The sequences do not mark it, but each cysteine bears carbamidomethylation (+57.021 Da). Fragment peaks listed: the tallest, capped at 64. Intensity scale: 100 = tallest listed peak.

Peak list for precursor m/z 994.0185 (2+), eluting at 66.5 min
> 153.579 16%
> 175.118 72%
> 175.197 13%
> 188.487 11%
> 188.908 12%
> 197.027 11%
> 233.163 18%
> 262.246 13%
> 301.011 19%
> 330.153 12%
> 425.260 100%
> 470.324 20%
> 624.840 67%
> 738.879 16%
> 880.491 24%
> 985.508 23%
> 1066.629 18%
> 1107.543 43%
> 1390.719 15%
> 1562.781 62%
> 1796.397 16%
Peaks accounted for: 175.118 [y(1)], 233.163 [a(2)], 425.260 [y(3)], 624.840 [y(10)^2], 880.491 [y(7)], 985.508 [precursor-NH3^2], 1107.543 [b(9)], 1562.781 [b(13)]
Suggested sequence: IFYSIDRPDQIVDIHR [high, 90%]
Mods: none
Elemental formula: C90H139N25O26
Error: -5.0 ppm
Intensity explained: 68%
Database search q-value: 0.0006
Taxon: Nitrospira moscoviensis

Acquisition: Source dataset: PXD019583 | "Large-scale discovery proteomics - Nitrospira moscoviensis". The biological material was derived from Nitrospira moscoviensis. Experimental condition: run type: fraction series; strain: M-1; genome: NZ_CP011801.1; material: cells; medium: NOB mineral salts medium with nitrite; setting: membrane bioreactor, steady state; extract: soluble protein fraction, high pH reversed-phase fractionated; fraction: high pH fraction 6. Cleavage enzyme: trypsin. Instrument of acquisition: Q Exactive.